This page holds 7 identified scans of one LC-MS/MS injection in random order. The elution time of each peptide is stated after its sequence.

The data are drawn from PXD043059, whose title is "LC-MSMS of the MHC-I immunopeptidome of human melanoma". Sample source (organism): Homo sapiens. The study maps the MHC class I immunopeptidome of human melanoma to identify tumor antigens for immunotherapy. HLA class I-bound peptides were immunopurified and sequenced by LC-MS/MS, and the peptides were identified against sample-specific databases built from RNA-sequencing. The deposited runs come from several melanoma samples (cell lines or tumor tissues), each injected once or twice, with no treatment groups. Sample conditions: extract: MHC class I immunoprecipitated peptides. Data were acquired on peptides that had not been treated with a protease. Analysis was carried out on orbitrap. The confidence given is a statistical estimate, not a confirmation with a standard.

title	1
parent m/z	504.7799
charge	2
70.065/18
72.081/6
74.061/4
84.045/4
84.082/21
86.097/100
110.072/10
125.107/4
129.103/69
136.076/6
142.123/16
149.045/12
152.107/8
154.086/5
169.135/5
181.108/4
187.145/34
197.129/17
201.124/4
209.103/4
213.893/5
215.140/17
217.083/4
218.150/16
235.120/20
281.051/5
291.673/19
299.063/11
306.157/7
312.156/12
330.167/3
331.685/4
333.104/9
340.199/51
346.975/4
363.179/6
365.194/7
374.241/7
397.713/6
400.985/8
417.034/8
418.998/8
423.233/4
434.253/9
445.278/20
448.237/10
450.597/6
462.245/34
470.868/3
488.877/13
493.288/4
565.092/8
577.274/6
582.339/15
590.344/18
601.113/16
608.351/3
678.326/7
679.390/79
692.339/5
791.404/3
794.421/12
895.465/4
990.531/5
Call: LTDPHAGVKA
Estimated probability: 99%
Ion assignments:
mz,ion
218.150,y2
374.241,y4
445.278,y5
582.339,y6
291.673,y6^2
679.390,y7
340.199,y7^2
794.421,y8
397.713,y8^2
895.465,y9
448.237,y9^2
215.140,b2
330.167,b3
692.339,b7
791.404,b8
201.124,y2-NH3
331.685,y7-NH3^2
197.129,b2-H2O
312.156,b3-H2O
187.145,a2
181.108,int(HA-CO)
209.103,int(HA)
217.083,int(TD)
235.120,int(PH)
306.157,int(PHA)
363.179,int(PHAG)
365.194,int(HAGV)
462.245,int(PHAGV)
590.344,int(PHAGVK)
70.065,immonium P
72.081,immonium V
74.061,immonium T
84.082,immonium K-NH3
86.097,immonium L/I
110.072,immonium H
RT (min): 31.4

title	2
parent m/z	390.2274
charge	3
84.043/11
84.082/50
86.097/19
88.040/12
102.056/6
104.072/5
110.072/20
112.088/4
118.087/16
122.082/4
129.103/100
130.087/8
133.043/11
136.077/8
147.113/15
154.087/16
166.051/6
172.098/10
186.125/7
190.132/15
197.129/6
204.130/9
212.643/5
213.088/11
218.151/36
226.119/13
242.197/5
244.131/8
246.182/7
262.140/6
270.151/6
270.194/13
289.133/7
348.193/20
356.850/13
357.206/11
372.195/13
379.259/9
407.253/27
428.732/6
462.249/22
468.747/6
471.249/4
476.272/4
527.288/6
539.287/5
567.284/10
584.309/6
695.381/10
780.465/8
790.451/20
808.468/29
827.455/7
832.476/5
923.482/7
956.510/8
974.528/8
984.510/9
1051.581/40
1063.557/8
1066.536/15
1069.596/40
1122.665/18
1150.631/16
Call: GRLHCKIDKV
Estimated probability: 95%
Ion assignments:
mz,ion
118.087,y1
246.182,y2
567.284,b5
695.381,b6
348.193,b6^2
808.468,b7
923.482,b8
462.249,b8^2
1051.581,b9
790.451,b7-H2O
539.287,a5
780.465,a7
407.253,int(RLH)
84.082,immonium K-NH3
86.097,immonium L/I
88.040,immonium D
110.072,immonium H
112.088,immonium R-NH3
RT (min): 24.1

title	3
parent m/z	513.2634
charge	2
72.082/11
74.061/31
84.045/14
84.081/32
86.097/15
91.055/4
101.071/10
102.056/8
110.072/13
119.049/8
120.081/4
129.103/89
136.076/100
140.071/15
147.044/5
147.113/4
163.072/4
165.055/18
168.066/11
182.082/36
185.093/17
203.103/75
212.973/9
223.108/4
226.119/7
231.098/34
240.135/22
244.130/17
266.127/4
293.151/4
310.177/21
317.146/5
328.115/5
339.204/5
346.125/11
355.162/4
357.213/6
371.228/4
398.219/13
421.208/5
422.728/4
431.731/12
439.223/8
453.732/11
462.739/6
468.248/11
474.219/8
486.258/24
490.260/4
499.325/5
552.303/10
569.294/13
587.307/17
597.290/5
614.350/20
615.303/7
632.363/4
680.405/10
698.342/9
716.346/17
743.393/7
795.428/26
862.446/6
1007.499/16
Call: TEDKLEKY
Estimated probability: 99%
Ion assignments:
mz,ion
182.082,y1
310.177,y2
439.223,y3
552.303,y4
680.405,y5
795.428,y6
398.219,y6^2
462.739,y7^2
231.098,b2
346.125,b3
474.219,b4
587.307,b5
716.346,b6
422.728,b7^2
293.151,y2-NH3
421.208,y3-H2O
453.732,y7-H2O^2
328.115,b3-H2O
569.294,b5-H2O
698.342,b6-H2O
74.061,a1
203.103,a2
244.130,int(DK)
357.213,int(DKL)
371.228,int(KLE)
486.258,int(EDKL)
499.325,int(KLEK)
84.045,immonium E-H2O
84.081,immonium K-NH3
86.097,immonium L/I
102.056,immonium E
136.076,immonium Y
RT (min): 35.6

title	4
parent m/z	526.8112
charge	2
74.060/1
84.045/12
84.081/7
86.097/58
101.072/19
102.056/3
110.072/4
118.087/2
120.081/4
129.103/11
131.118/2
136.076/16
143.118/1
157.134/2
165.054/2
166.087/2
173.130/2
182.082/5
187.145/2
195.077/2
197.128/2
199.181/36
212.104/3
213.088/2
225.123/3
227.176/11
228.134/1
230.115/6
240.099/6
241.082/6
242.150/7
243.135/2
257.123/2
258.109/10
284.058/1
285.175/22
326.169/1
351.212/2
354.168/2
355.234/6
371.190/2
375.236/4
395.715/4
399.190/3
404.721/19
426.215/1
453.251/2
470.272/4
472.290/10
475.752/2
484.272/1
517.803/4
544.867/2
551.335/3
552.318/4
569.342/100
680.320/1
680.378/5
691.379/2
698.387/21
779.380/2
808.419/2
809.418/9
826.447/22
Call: LLQEPPRTV
Estimated probability: 99%
Ion assignments:
mz,ion
118.087,y1
375.236,y3
472.290,y4
569.342,y5
285.175,y5^2
698.387,y6
826.447,y7
470.272,y8^2
227.176,b2
355.234,b3
484.272,b4
228.134,y4-NH3^2
551.335,y5-H2O
552.318,y5-NH3
680.378,y6-H2O
809.418,y7-NH3
404.721,y7-H2O^2
199.181,a2
517.803,precursor-H2O^2
230.115,int(QE-CO)
240.099,int(QE-H2O)
242.150,int(LQ)
258.109,int(QE)
351.212,int(PPR)
371.190,int(LQE)
74.060,immonium T
84.045,immonium E-H2O
86.097,immonium L/I
101.072,immonium Q
102.056,immonium E
RT (min): 52.5

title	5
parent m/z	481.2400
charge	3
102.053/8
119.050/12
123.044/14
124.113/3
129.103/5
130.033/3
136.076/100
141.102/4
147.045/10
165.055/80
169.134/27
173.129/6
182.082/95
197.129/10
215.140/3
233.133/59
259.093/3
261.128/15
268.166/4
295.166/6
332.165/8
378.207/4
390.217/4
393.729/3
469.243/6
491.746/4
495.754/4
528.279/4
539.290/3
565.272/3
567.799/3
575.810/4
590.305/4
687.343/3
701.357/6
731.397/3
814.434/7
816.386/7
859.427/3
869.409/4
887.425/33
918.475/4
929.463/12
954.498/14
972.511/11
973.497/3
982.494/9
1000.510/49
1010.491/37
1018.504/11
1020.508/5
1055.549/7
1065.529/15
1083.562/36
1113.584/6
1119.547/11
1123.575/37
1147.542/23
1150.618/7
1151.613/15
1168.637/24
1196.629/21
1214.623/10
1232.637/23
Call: M(ox)LADRKGTEELY
Estimated probability: 99%
Ion assignments:
mz,ion
182.082,y1
295.166,y2
261.128,b2
332.165,b3
731.397,b6
1018.504,b9
1147.542,b10
197.129,b2-CH4SO
268.166,b3-CH4SO
954.498,b9-CH4SO
565.272,b10-H2O^2
1196.629,b11-CH4SO
233.133,a2
1119.547,a10
136.076,immonium Y
RT (min): 44.2

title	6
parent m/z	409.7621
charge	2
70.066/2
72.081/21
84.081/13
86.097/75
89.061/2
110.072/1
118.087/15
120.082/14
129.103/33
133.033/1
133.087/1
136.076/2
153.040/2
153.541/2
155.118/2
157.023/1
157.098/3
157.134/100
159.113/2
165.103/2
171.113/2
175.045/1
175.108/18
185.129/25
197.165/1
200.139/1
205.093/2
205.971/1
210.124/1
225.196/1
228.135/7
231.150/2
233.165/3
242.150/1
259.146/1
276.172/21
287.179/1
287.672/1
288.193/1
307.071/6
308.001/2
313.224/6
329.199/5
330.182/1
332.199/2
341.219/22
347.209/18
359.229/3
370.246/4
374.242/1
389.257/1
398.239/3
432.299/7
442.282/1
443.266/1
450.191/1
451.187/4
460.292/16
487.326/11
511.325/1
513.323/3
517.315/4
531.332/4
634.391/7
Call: ALFKAIGV
Estimated probability: 99%
Ion assignments:
mz,ion
118.087,y1
175.108,y2
288.193,y3
359.229,y4
487.326,y5
634.391,y6
374.242,y7^2
185.129,b2
332.199,b3
460.292,b4
531.332,b5
157.098,y2-H2O
341.219,y4-H2O
442.282,b4-H2O
443.266,b4-NH3
513.323,b5-H2O
157.134,a2
432.299,a4
171.113,int(IG)
200.139,int(KA)
242.150,int(AIG)
276.172,int(FK)
313.224,int(KAI)
347.209,int(FKA)
370.246,int(KAIG)
389.257,int(LFK)
72.081,immonium V
84.081,immonium K-NH3
86.097,immonium L/I
120.082,immonium F
RT (min): 75.2

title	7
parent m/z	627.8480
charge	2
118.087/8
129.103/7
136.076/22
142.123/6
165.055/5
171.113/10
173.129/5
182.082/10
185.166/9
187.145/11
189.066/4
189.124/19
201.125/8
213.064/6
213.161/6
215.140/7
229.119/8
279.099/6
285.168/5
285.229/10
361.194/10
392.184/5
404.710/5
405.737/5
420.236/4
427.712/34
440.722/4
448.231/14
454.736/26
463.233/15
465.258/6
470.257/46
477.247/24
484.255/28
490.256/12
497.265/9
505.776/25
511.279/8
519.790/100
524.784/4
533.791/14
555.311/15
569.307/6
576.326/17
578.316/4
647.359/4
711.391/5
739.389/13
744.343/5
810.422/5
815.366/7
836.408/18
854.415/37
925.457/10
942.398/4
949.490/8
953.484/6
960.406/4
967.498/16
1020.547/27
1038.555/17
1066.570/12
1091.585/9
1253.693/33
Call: RQYKYDLVAV
Estimated probability: 99%
Ion assignments:
mz,ion
118.087,y1
189.124,y2
285.168,b2
448.231,b3
576.326,b4
739.389,b5
854.415,b6
427.712,b6^2
967.498,b7
484.255,b7^2
1066.570,b8
533.791,b8^2
569.307,b9^2
171.113,y2-H2O
361.194,b5-H2O^2
836.408,b6-H2O
949.490,b7-H2O
524.784,b8-H2O^2
420.236,a3
711.391,a5
392.184,int(YDL)
136.076,immonium Y
RT (min): 59.8